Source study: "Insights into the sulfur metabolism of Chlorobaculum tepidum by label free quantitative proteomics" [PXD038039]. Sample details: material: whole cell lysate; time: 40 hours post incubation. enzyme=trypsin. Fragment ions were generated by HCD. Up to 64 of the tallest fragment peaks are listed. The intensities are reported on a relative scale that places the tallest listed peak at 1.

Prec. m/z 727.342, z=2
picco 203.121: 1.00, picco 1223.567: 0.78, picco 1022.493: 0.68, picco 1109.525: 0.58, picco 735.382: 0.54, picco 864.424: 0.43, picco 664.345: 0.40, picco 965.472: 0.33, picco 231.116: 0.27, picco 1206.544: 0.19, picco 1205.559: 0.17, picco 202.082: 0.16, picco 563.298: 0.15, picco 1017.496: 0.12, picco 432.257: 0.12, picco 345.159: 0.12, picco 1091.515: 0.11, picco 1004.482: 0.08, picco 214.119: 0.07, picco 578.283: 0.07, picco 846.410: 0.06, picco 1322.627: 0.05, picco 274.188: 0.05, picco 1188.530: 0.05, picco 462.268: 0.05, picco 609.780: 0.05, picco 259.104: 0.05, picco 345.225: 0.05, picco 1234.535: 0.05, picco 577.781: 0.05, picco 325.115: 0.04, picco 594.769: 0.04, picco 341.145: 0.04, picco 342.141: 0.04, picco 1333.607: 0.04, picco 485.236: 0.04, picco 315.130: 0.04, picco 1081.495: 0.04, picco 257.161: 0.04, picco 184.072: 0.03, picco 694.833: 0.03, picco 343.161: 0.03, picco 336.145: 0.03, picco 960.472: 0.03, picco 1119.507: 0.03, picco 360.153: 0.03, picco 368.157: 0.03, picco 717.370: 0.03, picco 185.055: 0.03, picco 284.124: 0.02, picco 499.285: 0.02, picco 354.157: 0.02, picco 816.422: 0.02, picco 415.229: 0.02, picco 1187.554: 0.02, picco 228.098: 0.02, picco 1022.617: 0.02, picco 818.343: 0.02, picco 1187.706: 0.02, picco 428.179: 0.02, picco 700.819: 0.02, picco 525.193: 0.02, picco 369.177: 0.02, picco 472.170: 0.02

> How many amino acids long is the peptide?
14 amino acid residues.

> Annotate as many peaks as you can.
| m/z | ion |
|---|---|
| 274.188 | y2 +VR |
| 345.225 | y3 +A |
| 432.257 | y4 +S |
| 563.298 | y5 +M |
| 664.345 | y6 +T |
| 735.382 | y7 +A |
| 864.424 | y8 +E |
| 965.472 | y9 +T |
| 1022.493 | y10 +G |
| 1109.525 | y11 +S |
| 1223.567 | y12 +N |
| 1322.627 | y13 +V |
| 231.116 | b2 +MV |
| 345.159 | b3 +N |
| 257.161 | y2-NH3 |
| 415.229 | y4-NH3 |
| 717.370 | y7-H2O |
| 846.410 | y8-H2O |
| 1004.482 | y10-H2O |
| 1091.515 | y11-H2O |
| 1205.559 | y12-H2O |
| 1206.544 | y12-NH3 |
| 203.121 | a2 |
| 184.072 | NS-H2O internal |
| 202.082 | NS internal |
| 214.119 | VN internal |
| 259.104 | NSG internal |
| 360.153 | NSGT internal |

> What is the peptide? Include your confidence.
MVNSGTEATMSAVR
P(correct): 99%

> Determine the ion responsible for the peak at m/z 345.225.
The identity of the m/z 345.225 peak is y3: the last 3 residues (AVR), charge 1+.

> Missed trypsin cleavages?
Zero.